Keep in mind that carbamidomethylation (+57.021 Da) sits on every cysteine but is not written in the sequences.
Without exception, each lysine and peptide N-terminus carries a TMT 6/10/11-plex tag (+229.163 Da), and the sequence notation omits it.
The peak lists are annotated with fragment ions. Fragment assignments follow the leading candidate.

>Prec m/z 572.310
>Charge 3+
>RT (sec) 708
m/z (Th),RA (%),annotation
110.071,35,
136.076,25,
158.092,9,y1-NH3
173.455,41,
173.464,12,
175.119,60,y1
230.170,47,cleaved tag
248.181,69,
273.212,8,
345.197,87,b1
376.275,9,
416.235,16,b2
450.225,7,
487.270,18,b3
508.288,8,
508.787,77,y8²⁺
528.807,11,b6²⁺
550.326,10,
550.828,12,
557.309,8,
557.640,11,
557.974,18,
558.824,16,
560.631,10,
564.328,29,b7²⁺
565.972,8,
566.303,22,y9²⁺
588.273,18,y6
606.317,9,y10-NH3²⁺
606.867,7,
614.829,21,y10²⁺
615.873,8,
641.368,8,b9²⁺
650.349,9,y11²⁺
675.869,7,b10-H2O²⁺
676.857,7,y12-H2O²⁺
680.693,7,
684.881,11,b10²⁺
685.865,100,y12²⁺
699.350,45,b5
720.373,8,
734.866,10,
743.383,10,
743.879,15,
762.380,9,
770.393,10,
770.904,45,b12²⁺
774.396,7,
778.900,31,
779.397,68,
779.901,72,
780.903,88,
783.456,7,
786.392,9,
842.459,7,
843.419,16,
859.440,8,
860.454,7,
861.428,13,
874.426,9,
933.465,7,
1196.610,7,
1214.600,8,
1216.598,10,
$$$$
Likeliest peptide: N[+0.9840]AAPDKAPGSGDR (prob. 99%)
Mods: deamidation on N1
Monoisotopic mass: 1713.9052 Da
Explained intensity: 46%
Bond coverage: 10 of 12
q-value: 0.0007
Protein match: A-kinase anchor protein 3 (AKAP3, O75969)
Protein's organism: Homo sapiens
Measured neutral mass: 1713.908 Da
Order not shown by the fragments: P8-G9, G11-D12

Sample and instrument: The sample originates from Homo sapiens. Digested with trypsin. Tandem mass spectra were obtained on Orbitrap Fusion by means of HCD fragmentation.